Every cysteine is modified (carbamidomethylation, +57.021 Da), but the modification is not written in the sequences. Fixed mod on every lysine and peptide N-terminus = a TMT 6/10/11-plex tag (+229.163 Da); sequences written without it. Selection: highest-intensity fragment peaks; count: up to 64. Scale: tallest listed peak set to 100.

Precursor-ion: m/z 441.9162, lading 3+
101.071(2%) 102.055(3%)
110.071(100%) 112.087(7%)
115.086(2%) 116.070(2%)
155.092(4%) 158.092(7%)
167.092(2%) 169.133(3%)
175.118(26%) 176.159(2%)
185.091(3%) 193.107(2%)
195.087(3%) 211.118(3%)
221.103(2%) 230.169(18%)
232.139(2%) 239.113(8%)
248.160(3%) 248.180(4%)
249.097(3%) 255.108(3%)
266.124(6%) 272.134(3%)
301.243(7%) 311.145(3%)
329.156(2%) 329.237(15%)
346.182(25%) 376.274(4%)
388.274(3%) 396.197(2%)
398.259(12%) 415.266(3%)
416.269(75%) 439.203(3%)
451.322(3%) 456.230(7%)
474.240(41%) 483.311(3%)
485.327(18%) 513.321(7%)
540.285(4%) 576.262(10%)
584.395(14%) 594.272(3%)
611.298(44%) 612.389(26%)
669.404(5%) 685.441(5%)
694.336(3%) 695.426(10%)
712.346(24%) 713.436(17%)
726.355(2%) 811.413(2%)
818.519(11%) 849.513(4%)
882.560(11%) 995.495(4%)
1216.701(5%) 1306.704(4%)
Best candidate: VSPVTHQGNR
Est. probability: 99%
Mods: only the fixed ones; Chemical formula: C53[13C]4H95N18[15N]O17; Calculated mass: 1322.7258 Da; Protein match: F5/8 type C domain-containing protein (NEMVEDRAFT_v1g40600, A7SJQ3); Protein positions: 274-283; Protein's organism: Nematostella vectensis; Residues the ladder does not order: G8-N9
Assignments:
175.12 → y1
346.18 → y3
474.24 → y4
611.30 → y5
712.35 → y6
811.41 → y7
995.50 → y9
329.24 → b1
416.27 → b2
513.32 → b3
612.39 → b4
713.44 → b5
158.09 → y1-NH3
272.13 → y2-NH3
329.16 → y3-NH3
456.23 → y4-H2O
594.27 → y5-NH3
694.34 → y6-H2O
398.26 → b2-H2O
695.43 → b5-H2O
301.24 → a1
388.27 → a2
485.33 → a3
584.40 → a4
685.44 → a5
185.09 → internal SP
211.12 → internal TH-CO
221.10 → internal TH-H2O
239.11 → internal TH
266.12 → internal HQ
101.07 → imm Q
110.07 → imm H
112.09 → imm R-NH3
230.17 → cleaved tag

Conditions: Material from Nematostella vectensis was analysed. Sample conditions: material: decellularized mesoglea (extracellular matrix). The proteins underwent trypsin digestion. Note that the instrument was Q Exactive.